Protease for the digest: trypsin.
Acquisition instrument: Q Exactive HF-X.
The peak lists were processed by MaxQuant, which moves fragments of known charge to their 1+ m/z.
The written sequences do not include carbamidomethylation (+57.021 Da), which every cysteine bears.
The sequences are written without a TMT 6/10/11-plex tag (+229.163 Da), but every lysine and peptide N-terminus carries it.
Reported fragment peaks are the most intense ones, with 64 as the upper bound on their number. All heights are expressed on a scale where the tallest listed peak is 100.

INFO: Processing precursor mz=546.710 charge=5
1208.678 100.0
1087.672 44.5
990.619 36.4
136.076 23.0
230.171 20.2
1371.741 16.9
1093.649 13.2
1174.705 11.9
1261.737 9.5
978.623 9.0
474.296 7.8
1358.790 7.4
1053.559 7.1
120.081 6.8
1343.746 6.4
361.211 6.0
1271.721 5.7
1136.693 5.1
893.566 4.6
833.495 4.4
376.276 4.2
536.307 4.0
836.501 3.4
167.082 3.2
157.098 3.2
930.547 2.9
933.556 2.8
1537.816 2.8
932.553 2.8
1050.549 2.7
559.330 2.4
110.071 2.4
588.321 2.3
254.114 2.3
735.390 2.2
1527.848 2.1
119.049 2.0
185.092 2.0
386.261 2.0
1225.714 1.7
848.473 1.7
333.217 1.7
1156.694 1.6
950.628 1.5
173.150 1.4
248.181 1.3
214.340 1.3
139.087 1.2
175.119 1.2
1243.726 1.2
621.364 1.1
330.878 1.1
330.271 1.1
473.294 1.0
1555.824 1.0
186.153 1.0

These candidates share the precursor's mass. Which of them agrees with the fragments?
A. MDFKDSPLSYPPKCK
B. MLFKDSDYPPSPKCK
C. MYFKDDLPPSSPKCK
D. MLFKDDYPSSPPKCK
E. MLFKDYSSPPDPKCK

Which one? D, MLFKDDYPSSPPKCK.

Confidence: 0.99
Fragment assignments: 120.081 is imm(F); 136.076 is imm(Y); 157.098 is int(PS-CO); 167.082 is int(PS-H2O); 185.092 is int(PS); 230.171 is whole tag; 330.878 is y_4+++; 333.217 is a_1+; 361.211 is b_1+; 376.276 is y_1+; 473.294 is int(KD); 474.296 is b_2+; 536.307 is y_2+; 588.321 is int(KDD); 621.364 is b_3+; 735.390 is int(FKDD); 893.566 is y_3+; 950.628 is a_4+; 978.623 is b_4+; 990.619 is y_4+; 1087.672 is y_5+; 1093.649 is b_5+; 1156.694 is y_6-H2O+; 1174.705 is y_6+; 1208.678 is b_6+; 1243.726 is y_7-H2O+; 1261.737 is y_7+; 1343.746 is a_7+; 1358.790 is y_8+; 1371.741 is b_7+; 1537.816 is b_9-H2O+; 1555.824 is b_9+